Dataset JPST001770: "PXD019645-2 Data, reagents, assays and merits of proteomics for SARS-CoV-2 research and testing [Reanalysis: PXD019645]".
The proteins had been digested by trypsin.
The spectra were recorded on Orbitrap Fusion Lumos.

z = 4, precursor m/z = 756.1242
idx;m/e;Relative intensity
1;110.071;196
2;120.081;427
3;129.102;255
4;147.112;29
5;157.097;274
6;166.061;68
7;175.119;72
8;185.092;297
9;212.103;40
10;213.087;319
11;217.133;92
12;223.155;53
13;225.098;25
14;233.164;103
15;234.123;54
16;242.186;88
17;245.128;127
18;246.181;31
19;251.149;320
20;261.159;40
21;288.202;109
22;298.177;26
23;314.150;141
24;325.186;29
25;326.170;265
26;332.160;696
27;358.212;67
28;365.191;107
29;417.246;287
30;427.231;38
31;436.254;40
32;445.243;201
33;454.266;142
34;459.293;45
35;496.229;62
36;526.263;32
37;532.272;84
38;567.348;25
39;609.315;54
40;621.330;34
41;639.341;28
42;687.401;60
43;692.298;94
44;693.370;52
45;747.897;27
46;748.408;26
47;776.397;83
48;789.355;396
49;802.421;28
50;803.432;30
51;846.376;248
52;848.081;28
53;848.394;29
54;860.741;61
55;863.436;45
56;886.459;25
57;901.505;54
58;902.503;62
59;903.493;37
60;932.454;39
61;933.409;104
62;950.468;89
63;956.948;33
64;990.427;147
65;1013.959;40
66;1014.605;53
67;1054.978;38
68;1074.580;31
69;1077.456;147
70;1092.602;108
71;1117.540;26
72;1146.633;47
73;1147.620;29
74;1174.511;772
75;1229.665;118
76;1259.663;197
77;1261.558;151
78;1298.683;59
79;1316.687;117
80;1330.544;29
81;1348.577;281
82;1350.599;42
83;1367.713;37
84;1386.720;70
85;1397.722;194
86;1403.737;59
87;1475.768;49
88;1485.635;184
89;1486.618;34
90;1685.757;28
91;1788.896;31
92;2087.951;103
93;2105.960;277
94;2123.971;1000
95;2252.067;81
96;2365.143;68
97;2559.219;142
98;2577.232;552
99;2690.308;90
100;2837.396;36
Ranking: {"SPFLPDLKPNLNSLHSSPSGSGPC[Carbamidomethyl]DELR": "secure"}
Modified residues: carbamidomethylation on C24 | Share of listed intensity explained: 74% | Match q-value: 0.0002 | Measured neutral mass: 3020.468 Da
Fragment ions:
2123.971,y20
1174.511,y11
332.160,b3
2577.232,y24
120.081,imm F
789.355,y6
251.149,internal-LH
213.087,internal-PD
185.092,b2
417.246,y3
1348.577,y13
2105.960,y20-18
157.097,a2
326.170,internal-LPD
846.376,y7
445.243,b4
110.071,imm H
1485.635,y14
990.427,y9
1077.456,y10
2559.219,y24-18
454.266,internal-PDLK
314.150,b3-18
245.128,internal-PF
288.202,y2
933.409,y8
233.164,internal-FL-28
692.298,y5
217.133,internal-PF-28
2690.308,y25
242.186,internal-LK
532.272,y4
2252.067,y21
175.119,y1
2365.143,y22
358.212,internal-PFL
223.155,internal-LH-28
1013.959,y19(2+)
212.103,internal-PN
261.159,internal-FL
427.231,b4-18
2837.396,y26
956.948,y18(2+)
526.263,internal-PNLNS
325.186,internal-PNL
1685.757,y16
639.341,internal-PNLNSL
1117.540,y21-18(2+)
225.098,internal-HS